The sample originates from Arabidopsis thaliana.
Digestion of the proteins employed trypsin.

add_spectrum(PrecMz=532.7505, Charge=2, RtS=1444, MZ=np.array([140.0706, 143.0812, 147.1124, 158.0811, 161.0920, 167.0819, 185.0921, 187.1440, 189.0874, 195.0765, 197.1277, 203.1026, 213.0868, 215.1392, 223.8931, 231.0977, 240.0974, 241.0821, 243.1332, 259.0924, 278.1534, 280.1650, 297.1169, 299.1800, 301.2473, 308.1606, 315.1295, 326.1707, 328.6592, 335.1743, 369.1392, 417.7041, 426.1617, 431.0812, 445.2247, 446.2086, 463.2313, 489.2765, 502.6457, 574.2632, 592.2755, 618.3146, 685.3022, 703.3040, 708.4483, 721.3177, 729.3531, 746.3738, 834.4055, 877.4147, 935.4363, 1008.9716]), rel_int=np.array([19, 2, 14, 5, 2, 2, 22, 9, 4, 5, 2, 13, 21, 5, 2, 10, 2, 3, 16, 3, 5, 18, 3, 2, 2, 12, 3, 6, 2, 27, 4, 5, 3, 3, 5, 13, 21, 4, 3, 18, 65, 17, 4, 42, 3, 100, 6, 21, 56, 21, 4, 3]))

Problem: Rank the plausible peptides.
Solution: ETLEEQGMK
Confidence in the match: very high, 99%

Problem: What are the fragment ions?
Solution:
147.1124,y1
187.1440,int. TL-CO
197.1277,int. TL-H2O
203.1026,a2
213.0868,b2-H2O
215.1392,int. TL
231.0977,b2
241.0821,int. EE-H2O
243.1332,int. LE
259.0924,int. EE
278.1534,y2
297.1169,int. EQG-H2O
315.1295,int. EQG
326.1707,b3-H2O
335.1743,y3
417.7041,y7²⁺
445.2247,y4-H2O
446.2086,y4-NH3
463.2313,y4
574.2632,y5-H2O
592.2755,y5
703.3040,y6-H2O
721.3177,y6
834.4055,y7

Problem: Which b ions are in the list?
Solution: b2.